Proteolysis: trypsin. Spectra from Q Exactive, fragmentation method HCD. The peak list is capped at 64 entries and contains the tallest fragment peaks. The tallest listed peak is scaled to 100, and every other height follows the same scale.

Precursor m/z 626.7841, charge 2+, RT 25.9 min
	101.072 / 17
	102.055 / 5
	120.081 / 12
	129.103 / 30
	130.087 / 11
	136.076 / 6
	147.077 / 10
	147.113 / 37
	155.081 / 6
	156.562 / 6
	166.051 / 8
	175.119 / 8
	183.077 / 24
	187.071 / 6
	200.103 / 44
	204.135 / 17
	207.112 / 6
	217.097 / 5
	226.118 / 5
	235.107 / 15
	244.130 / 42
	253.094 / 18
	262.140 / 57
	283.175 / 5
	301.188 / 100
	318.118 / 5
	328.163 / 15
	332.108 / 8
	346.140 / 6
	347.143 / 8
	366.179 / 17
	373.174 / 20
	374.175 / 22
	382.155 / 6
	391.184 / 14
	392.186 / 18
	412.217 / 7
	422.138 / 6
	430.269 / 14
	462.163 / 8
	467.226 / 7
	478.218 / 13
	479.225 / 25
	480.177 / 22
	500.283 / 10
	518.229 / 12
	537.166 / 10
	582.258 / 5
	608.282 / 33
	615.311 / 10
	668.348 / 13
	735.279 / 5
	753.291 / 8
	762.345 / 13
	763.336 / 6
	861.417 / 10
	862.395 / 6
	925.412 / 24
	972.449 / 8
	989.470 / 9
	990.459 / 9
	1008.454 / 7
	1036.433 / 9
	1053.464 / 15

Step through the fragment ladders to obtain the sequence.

The 2+ precursor at m/z 626.7841 corresponds to a neutral mass of 1251.554 Da.

y series read C-terminus first; origin at water plus a proton (19.018):
y1 147.113: +128.095 = K
y2 204.135: +57.022 = G
y3 301.188: +97.053 = P
y5 500.283: +199.095 = a gap that may be A + Q (this step gives no order)
y6 615.311: +115.028 = D
y7 762.345: +147.034 = M(+15.99)
y8 925.412: +163.067 = Y
y9 1053.464: +128.052 = Q
The last y ion falls 199.10 short of MH+, which corresponds to a gap that may be A + Q (this step gives no order)

b ladder as read from the N-terminus, with a proton (1.007) as the base:
b2 200.103: +199.096 = a gap that may be A + Q (this step gives no order)
b3 328.163: +128.060 = Q
b ion 753.291: +425.128 = a stretch that the mass alone does not identify

Result: (199.096 Da)QYM(ox)D(199.095 Da)PGK, incomplete where a mass is shown.

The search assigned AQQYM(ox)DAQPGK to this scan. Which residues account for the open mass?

199.096 Da is AQ, whose residues add up to 199.096.
199.095 Da is AQ, whose residues add up to 199.096.
Total: 1251.555 Da calculated, 1251.554 Da from the precursor.

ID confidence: 0.99
Explained peaks: immonium Q 101.072 | y1-H2O 129.103 | y1-NH3 130.087 | immonium Y 136.076 | y1 147.113 | b2-NH3 183.077 | b2 200.103 | y2 204.135 | y3-H2O 283.175 | y3 301.188 | b3 328.163 | y4-NH3 412.217 | internal-M(ox)DAQ 462.163 | y5 500.283 | y9-H2O++ 518.229 | y10-H2O++ 582.258 | y6 615.311 | b6-H2O 735.279 | b6 753.291 | y7 762.345 | y8-CH4SO 861.417 | y8 925.412 | y9-CH4SO 989.470 | y9-NH3 1036.433 | y9 1053.464